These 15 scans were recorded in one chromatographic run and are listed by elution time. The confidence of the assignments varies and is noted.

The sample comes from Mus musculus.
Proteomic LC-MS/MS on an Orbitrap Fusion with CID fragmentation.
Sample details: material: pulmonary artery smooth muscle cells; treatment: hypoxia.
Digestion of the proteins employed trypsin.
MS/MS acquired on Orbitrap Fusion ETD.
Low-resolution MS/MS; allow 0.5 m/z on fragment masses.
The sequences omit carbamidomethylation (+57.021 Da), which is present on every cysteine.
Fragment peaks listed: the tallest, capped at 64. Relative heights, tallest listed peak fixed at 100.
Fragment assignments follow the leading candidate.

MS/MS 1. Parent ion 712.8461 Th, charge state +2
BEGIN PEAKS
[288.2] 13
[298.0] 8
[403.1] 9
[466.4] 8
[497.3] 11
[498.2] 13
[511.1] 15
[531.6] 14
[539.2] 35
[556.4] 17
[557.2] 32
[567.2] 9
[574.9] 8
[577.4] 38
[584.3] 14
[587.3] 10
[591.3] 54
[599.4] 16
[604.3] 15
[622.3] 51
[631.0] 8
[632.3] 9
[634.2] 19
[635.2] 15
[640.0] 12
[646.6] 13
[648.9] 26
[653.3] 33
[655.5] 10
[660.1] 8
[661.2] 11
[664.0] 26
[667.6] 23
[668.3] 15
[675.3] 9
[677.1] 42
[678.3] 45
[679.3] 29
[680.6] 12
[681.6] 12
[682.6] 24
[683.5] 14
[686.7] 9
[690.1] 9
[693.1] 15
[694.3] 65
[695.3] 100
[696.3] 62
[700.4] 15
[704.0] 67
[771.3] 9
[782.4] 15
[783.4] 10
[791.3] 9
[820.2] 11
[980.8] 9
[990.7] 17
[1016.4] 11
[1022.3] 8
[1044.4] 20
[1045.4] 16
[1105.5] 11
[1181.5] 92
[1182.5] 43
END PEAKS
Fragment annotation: 591.3 -> b9^2 | 634.2 -> b5 | 704.0 -> parent-H2O^2 | 771.3 -> b6 | 791.3 -> y6 | 1044.4 -> b8 | 1045.4 -> b8 13C | 1105.5 -> y9 | 1181.5 -> b9 | 1182.5 -> b9 13C
Best match: YRGQEHCLHPK (firm, 98%)
Chemical formula: C61H93N21O17S
Monoisotopic mass: 1423.6779 Da
Precursor error: -0.2 ppm
Bond coverage: 5 of 10
Observed mass: 1423.678 Da

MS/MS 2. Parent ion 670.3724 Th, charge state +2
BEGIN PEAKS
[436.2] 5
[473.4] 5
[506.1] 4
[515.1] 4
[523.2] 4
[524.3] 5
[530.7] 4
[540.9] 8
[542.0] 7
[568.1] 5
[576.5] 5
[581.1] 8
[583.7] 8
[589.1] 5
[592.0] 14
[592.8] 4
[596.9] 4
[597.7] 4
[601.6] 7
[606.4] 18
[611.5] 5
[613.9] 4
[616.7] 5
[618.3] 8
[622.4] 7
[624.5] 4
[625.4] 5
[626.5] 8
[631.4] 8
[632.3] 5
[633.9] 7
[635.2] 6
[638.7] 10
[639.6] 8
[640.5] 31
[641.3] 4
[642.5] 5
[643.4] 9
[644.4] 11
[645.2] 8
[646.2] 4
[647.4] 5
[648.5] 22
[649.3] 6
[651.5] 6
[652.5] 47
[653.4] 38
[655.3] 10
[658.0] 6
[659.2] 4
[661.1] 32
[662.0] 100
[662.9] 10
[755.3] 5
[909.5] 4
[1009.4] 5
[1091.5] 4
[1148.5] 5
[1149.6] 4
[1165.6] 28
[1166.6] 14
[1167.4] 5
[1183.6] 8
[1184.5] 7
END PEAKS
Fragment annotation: 540.9 -> y9^2 | 606.4 -> y10^2 | 661.1 -> parent-H2O^2 | 909.5 -> y7 | 1009.4 -> b9 | 1148.5 -> b10-NH3 | 1149.6 -> b10-NH3 13C | 1165.6 -> b10 | 1166.6 -> b10 13C
Best match: KMGNHLTNLRR (firm, 98%)
Chemical formula: C55H98N22O15S
Monoisotopic mass: 1338.7303 Da
Precursor error: -0.0 ppm
Bond coverage: 5 of 10
Observed mass: 1338.730 Da

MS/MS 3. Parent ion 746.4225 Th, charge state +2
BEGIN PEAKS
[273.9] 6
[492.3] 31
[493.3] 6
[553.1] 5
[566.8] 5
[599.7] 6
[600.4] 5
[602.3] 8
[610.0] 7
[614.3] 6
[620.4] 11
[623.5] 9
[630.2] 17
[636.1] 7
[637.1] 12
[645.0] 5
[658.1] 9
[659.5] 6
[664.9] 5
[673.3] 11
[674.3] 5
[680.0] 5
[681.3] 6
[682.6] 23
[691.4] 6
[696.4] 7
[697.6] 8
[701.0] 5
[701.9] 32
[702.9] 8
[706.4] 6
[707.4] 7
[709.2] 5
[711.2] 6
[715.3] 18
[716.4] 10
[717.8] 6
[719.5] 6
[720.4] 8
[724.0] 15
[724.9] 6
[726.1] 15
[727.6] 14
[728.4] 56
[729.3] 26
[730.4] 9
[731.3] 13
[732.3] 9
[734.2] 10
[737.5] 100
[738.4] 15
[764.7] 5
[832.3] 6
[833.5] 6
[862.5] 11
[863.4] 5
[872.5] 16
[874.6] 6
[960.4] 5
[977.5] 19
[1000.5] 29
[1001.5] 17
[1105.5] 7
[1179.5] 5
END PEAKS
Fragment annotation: 492.3 -> y4 | 493.3 -> y4 13C | 602.3 -> y5-H2O or a6 | 610.0 -> y10^2 | 620.4 -> y5 | 630.2 -> b6 | 701.9 -> y12-H2O^2 | 737.5 -> parent-H2O^2 | 862.5 -> y7 | 863.4 -> y7 13C | 872.5 -> b8 | 960.4 -> y8-NH3 | 977.5 -> y8 | 1000.5 -> b9 | 1001.5 -> b9 13C
Best match: AAMLKDNKKPFTK (firm, 99%)
Chemical formula: C67H114N18O18S
Monoisotopic mass: 1490.8279 Da
Precursor error: +1.7 ppm
Bond coverage: 5 of 12
Observed mass: 1490.830 Da

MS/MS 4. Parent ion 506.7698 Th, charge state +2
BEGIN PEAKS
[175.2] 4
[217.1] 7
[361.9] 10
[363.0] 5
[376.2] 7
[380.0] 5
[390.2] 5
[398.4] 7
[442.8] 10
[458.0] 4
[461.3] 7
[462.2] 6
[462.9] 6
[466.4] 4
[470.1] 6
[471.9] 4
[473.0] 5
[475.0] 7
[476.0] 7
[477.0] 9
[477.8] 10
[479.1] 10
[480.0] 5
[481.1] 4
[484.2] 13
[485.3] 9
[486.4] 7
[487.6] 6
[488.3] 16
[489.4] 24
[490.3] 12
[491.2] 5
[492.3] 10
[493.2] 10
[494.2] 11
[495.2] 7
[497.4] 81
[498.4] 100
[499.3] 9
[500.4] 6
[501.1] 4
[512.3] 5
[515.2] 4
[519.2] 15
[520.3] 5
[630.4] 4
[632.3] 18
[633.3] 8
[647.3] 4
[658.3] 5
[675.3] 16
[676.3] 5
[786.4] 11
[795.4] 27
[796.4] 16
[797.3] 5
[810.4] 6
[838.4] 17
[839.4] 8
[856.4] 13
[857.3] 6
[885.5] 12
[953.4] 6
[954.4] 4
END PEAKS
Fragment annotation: 175.2 -> y1 | 484.2 -> y3-NH3 or a5 | 494.2 -> b5-H2O | 497.4 -> parent-H2O^2 | 501.1 -> y3 | 512.3 -> b5 | 647.3 -> a6 | 658.3 -> b6-NH3 | 675.3 -> b6 | 676.3 -> b6 13C | 810.4 -> a7 | 838.4 -> b7 | 839.4 -> b7 13C | 856.4 -> y7 | 857.3 -> y7 13C
Best match: RGGLQYYR (good, 95%)
Chemical formula: C45H69N15O12
Monoisotopic mass: 1011.5250 Da
Precursor error: +0.0 ppm
Bond coverage: 4 of 7
Observed mass: 1011.525 Da

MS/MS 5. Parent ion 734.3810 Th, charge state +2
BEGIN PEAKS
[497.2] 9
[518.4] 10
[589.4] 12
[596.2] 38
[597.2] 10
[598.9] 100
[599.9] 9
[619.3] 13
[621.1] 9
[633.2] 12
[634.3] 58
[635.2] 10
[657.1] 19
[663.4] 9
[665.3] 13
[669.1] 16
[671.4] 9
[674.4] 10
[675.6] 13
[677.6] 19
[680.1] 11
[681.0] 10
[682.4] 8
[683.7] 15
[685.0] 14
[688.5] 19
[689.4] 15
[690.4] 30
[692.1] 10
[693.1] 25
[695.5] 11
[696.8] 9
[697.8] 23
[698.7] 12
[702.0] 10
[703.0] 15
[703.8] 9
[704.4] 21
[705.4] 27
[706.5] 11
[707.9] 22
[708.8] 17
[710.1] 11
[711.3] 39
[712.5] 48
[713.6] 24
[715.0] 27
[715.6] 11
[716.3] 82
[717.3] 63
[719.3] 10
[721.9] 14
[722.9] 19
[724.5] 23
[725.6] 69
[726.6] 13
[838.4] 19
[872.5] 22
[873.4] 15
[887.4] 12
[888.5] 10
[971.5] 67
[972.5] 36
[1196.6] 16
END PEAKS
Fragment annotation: 497.2 -> b5 | 598.9 -> y12^2 | 634.3 -> y13^2 | 665.3 -> b7 | 685.0 -> y14^2 | 719.3 -> b8-NH3 | 725.6 -> parent-H2O^2 | 971.5 -> y10 | 972.5 -> y10 13C | 1196.6 -> y12
Best match: VTAPQPAANGDLASR (good, 90%)
Chemical formula: C61H102N20O22
Monoisotopic mass: 1466.7478 Da
Precursor error: -0.2 ppm
Bond coverage: 5 of 14
Observed mass: 1466.747 Da

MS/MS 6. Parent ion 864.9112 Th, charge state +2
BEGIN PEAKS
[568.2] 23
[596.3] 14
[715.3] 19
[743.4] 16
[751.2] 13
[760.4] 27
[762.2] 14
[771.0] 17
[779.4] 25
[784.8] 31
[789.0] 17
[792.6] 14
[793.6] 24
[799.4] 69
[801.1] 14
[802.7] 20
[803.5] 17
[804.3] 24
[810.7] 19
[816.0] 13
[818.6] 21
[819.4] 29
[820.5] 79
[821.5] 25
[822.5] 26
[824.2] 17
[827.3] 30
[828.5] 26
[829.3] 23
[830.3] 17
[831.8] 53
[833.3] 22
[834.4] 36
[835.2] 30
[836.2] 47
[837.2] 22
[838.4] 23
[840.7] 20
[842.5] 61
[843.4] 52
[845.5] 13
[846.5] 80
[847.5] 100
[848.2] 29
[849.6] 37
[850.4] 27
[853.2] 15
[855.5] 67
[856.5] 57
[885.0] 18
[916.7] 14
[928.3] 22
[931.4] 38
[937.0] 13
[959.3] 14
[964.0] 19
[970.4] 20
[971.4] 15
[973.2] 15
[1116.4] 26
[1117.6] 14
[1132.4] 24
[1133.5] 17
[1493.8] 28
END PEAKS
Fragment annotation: 568.2 -> a4 | 596.3 -> b4 | 743.4 -> y8-NH3 | 760.4 -> y8 | 827.3 -> a6 | 838.4 -> b6-NH3
Best match: RFYEQMNGPVTSGSR (tentative, 60%); or something else (tentative, 40%)
Observed mass: 1727.808 Da

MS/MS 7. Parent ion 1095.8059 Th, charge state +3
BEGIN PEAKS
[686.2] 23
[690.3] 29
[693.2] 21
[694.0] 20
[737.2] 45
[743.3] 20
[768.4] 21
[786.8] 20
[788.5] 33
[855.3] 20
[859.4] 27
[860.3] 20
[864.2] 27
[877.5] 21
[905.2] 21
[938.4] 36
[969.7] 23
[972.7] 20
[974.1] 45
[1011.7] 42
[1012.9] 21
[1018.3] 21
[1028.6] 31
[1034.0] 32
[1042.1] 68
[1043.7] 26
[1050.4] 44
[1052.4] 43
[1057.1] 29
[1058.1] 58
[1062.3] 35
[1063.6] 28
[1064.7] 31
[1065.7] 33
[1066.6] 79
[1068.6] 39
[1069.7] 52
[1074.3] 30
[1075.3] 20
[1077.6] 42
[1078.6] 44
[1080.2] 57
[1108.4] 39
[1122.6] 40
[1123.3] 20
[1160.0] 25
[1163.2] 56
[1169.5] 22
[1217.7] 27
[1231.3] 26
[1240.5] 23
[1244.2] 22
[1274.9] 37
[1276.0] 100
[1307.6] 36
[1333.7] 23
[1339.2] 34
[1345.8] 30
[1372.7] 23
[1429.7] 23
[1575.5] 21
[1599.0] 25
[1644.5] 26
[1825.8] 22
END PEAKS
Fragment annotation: 788.5 -> y13^2 | 1011.7 -> y8 | 1012.9 -> y8 13C | 1034.0 -> y25^3 | 1058.1 -> y17^2 | 1217.7 -> y20-H2O^2 | 1825.8 -> b15
Best match: GEFKCDPHEATCYDDGKTYHVGEQWQK (tentative, 60%); or something else (tentative, 40%)
Observed mass: 3284.396 Da

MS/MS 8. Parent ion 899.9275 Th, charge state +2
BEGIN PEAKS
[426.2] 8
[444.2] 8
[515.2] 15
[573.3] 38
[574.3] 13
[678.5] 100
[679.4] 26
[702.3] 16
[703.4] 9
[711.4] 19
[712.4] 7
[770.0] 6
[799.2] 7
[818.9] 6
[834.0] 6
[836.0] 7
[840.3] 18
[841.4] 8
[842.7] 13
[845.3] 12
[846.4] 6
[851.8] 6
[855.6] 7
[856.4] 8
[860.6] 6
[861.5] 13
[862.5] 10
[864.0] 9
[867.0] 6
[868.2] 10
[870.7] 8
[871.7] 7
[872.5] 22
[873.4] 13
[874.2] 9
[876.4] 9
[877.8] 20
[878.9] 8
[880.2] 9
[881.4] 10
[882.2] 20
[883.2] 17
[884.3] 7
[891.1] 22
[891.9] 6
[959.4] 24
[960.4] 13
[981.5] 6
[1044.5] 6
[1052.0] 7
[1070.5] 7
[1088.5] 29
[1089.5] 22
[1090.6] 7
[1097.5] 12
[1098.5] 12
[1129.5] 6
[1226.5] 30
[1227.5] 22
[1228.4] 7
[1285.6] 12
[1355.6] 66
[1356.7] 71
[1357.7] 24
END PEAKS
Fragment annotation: 426.2 -> b5-H2O | 444.2 -> b5 | 573.3 -> y5 | 574.3 -> y5 13C | 678.5 -> y13^2 | 702.3 -> y6 | 703.4 -> y6 13C | 711.4 -> b8 | 712.4 -> b8 13C | 836.0 -> y16^2 | 840.3 -> b9 | 841.4 -> b9 13C | 855.6 -> y8-NH3 | 872.5 -> y8 | 873.4 -> y8 13C | 891.1 -> parent-H2O^2 | 959.4 -> y9 | 960.4 -> y9 13C | 1070.5 -> y10-H2O | 1088.5 -> y10 | 1089.5 -> y10 13C | 1097.5 -> b12 | 1226.5 -> b13 | 1227.5 -> b13 13C | 1355.6 -> y13
Best match: GAEGEPGIESGLEPTEAR (good, 90%)
Chemical formula: C74H119N21O31
Monoisotopic mass: 1797.8381 Da
Precursor error: +1.3 ppm
Bond coverage: 7 of 17
Observed mass: 1797.840 Da

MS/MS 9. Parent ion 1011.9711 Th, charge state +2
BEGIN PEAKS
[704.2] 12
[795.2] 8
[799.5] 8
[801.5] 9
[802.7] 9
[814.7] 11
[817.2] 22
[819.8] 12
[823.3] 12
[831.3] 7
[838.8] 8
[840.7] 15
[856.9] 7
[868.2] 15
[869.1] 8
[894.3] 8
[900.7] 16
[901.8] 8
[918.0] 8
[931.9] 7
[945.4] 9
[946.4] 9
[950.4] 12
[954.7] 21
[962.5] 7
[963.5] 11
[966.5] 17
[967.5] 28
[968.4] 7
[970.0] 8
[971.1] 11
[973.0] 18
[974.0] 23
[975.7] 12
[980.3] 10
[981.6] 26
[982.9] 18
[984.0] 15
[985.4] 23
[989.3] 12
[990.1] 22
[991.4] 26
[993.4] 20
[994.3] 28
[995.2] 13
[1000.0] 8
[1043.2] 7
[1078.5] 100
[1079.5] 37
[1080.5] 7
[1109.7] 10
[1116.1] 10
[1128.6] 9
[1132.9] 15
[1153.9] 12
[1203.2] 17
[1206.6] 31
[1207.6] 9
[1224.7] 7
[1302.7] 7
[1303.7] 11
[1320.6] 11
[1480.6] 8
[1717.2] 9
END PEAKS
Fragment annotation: 704.2 -> b6 | 795.2 -> y7 | 817.2 -> b7 | 840.7 -> y15^2 | 894.3 -> y8 | 945.4 -> b8 | 954.7 -> y17^2 | 963.5 -> y9-H2O | 981.6 -> y9 | 1078.5 -> y10 | 1079.5 -> y10 13C | 1206.6 -> y11 | 1207.6 -> y11 13C | 1302.7 -> y12-NH3
Best match: DLDECALKPSVCGTAVCK (firm, 99%)
Chemical formula: C82H139N23O30S3
Monoisotopic mass: 2021.9220 Da
Precursor error: +2.8 ppm
Bond coverage: 8 of 17
Observed mass: 2021.928 Da

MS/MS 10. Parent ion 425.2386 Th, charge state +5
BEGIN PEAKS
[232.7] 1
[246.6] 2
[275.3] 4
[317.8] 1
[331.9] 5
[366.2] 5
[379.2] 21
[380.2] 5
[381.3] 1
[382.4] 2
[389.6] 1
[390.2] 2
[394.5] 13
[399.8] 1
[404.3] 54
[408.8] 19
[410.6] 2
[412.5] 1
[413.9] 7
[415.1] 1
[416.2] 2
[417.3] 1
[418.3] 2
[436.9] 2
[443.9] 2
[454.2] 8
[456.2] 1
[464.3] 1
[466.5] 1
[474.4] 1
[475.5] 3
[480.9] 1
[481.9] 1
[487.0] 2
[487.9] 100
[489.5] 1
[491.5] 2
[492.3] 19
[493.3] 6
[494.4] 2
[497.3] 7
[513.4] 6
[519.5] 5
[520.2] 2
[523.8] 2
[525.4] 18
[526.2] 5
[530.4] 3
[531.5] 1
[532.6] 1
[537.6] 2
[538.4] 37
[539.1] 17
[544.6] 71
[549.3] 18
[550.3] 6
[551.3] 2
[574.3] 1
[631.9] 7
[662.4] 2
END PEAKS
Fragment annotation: 379.2 -> b4 | 380.2 -> b4 13C | 487.9 -> y13^3 | 492.3 -> b5 | 493.3 -> b5 13C | 525.4 -> y14^3 | 539.1 -> b11^2 | 544.6 -> y15^3 | 549.3 -> b6 | 550.3 -> b6 13C
Best match: HLAGLGLTEAIDKNKADLSR (firm, 98%)
Chemical formula: C91H156N28O30
Monoisotopic mass: 2121.1542 Da
Precursor error: +1.1 ppm
Bond coverage: 5 of 19
Observed mass: 2121.157 Da

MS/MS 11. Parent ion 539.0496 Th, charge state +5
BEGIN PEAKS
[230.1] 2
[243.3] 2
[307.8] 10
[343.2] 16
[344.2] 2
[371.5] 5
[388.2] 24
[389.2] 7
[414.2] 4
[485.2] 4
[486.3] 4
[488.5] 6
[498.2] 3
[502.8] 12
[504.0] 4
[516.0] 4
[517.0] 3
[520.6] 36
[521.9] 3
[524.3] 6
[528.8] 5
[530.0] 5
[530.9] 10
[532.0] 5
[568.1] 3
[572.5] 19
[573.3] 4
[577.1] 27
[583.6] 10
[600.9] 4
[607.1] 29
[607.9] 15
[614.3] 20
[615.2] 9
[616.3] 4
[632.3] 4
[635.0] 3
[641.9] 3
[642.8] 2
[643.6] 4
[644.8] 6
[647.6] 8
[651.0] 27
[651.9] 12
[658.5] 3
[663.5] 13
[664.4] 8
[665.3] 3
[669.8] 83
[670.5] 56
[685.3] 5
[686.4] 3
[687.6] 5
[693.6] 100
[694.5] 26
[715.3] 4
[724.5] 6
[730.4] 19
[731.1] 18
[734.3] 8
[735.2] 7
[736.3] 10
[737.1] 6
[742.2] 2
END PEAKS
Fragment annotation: 307.8 -> b6^2 | 343.2 -> b7^2 | 388.2 -> b4 | 485.2 -> b5 | 583.6 -> y15^3 | 607.1 -> y16^3 | 614.3 -> b6 | 615.2 -> b6 13C | 651.0 -> y17^3 | 669.8 -> y18^3 | 685.3 -> b7 | 693.6 -> y19^3 | 742.2 -> b8
Best match: KMGAPEAGMAEYLFDKHTLGHGDES (good, 90%)
Chemical formula: C116H175N31O39S2
Monoisotopic mass: 2690.2105 Da
Precursor error: +0.4 ppm
Bond coverage: 7 of 24
Observed mass: 2690.212 Da

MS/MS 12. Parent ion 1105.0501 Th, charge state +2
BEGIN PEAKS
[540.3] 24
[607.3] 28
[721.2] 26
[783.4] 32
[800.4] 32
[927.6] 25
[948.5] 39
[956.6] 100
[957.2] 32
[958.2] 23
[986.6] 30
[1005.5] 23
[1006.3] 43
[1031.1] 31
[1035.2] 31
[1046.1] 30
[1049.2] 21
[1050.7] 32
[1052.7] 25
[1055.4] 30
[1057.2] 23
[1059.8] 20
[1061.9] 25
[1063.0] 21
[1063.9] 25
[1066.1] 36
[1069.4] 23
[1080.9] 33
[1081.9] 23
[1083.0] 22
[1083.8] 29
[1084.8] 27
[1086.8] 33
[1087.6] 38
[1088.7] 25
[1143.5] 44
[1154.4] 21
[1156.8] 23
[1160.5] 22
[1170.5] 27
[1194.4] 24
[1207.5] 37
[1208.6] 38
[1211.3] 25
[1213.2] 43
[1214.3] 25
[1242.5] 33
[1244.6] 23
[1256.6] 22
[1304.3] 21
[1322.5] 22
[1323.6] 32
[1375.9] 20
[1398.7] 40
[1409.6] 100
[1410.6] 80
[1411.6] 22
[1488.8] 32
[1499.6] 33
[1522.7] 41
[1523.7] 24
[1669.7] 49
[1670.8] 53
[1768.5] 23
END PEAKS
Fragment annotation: 540.3 -> b5 | 607.3 -> y5 | 721.2 -> y6 | 783.4 -> b7-NH3 | 800.4 -> b7 | 948.5 -> y8 | 1160.5 -> b11 | 1207.5 -> y11 | 1244.6 -> b12-NH3 | 1322.5 -> y12 | 1409.6 -> y13 | 1410.6 -> y13 13C | 1488.8 -> b14 | 1522.7 -> y14 | 1523.7 -> y14 13C | 1669.7 -> y15 | 1670.8 -> y15 13C
Best match: LNNVVFLSDTGTNINCQATK (firm, 99%)
Chemical formula: C93H153N27O33S
Monoisotopic mass: 2208.0845 Da
Precursor error: +0.5 ppm
Bond coverage: 9 of 19
Observed mass: 2208.086 Da

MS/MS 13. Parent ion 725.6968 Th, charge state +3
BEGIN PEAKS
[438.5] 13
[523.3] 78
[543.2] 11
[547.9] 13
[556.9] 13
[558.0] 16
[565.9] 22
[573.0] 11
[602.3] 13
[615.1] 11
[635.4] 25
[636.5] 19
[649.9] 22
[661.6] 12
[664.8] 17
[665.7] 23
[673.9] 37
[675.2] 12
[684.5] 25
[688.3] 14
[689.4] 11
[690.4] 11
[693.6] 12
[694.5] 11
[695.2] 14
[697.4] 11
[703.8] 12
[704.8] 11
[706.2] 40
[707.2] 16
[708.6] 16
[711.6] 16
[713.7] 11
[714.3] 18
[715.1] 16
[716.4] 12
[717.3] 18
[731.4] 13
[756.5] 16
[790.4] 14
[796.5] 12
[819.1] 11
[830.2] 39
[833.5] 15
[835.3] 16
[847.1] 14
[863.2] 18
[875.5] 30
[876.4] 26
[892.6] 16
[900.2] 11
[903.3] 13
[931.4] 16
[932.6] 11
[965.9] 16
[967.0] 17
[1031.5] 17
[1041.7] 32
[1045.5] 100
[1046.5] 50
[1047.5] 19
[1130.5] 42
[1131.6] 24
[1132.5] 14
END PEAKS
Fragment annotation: 523.3 -> y9^2 | 565.9 -> b10^2 | 573.0 -> y10^2 | 688.3 -> y6-H2O | 693.6 -> y12^2 | 706.2 -> y6 | 707.2 -> y6 13C | 790.4 -> b7 | 835.3 -> y7 | 903.3 -> b8 | 931.4 -> y8-NH3 | 932.6 -> y8-NH3 13C | 1031.5 -> b9 | 1045.5 -> y9 | 1046.5 -> y9 13C | 1130.5 -> b10 | 1131.6 -> b10 13C
Best match: TKDASTWIQVPLEDTMSPR (good, 90%)
Chemical formula: C94H151N25O32S
Monoisotopic mass: 2174.0678 Da
Precursor error: +0.4 ppm
Bond coverage: 6 of 18
Observed mass: 2174.069 Da

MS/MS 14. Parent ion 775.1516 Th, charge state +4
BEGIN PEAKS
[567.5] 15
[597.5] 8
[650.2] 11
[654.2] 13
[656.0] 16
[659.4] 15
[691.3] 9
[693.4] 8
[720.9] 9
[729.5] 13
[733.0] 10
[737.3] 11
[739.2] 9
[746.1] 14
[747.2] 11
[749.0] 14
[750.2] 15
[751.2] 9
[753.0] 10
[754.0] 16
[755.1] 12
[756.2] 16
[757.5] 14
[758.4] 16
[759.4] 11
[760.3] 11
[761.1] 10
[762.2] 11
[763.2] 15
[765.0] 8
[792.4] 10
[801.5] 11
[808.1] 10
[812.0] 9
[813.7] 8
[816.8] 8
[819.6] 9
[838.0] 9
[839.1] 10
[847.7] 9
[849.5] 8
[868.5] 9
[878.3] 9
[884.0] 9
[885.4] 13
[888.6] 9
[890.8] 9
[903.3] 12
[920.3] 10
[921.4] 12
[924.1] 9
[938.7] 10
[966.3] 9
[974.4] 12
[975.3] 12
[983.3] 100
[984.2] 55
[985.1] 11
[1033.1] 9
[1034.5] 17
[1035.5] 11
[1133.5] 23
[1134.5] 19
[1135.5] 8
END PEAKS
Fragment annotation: 659.4 -> y5 | 691.3 -> b6 | 792.4 -> b7 | 868.5 -> y7-NH3 | 884.0 -> y15^2 or b16-H2O^2 | 885.4 -> y7 | 921.4 -> b8 | 983.3 -> y17^2 | 1034.5 -> b9 | 1035.5 -> b9 13C | 1133.5 -> b10 | 1134.5 -> b10 13C
Best match: VMSEMLTELVPTQVEPADLELLQELNR (good, 90%)
Chemical formula: C134H225N33O46S2
Monoisotopic mass: 3096.5723 Da
Precursor error: +1.6 ppm
Bond coverage: 7 of 26
Observed mass: 3096.577 Da

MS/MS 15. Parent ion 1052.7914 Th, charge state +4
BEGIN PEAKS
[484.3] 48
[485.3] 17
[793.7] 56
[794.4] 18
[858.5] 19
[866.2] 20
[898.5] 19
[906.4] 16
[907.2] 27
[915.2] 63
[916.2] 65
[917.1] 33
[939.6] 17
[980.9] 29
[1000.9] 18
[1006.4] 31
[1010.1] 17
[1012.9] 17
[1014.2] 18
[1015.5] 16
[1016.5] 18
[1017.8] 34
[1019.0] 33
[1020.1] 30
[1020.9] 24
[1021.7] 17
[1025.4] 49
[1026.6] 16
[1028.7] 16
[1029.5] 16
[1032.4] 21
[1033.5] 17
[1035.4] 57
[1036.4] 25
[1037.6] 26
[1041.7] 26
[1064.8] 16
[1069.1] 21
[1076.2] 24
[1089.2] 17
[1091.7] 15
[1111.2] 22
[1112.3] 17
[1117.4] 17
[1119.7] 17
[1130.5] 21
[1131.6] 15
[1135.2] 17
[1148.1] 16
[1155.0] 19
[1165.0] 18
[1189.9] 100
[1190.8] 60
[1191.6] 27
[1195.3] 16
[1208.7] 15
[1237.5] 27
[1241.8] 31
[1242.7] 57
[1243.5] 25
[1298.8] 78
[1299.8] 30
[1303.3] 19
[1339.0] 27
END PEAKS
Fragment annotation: 484.3 -> y4 | 485.3 -> y4 13C | 858.5 -> b15^2 | 898.5 -> y10 | 915.2 -> b16^2 | 1111.2 -> b20-H2O^2 | 1241.8 -> b22^2
Best match: IPTFPQLLTDGHYMTLPLSLDQLPCEDLTGGSGGVPVLR (good, 90%)
Chemical formula: C188H299N47O58S2
Monoisotopic mass: 4207.1334 Da
Precursor error: +0.7 ppm
Bond coverage: 5 of 38
Observed mass: 4207.136 Da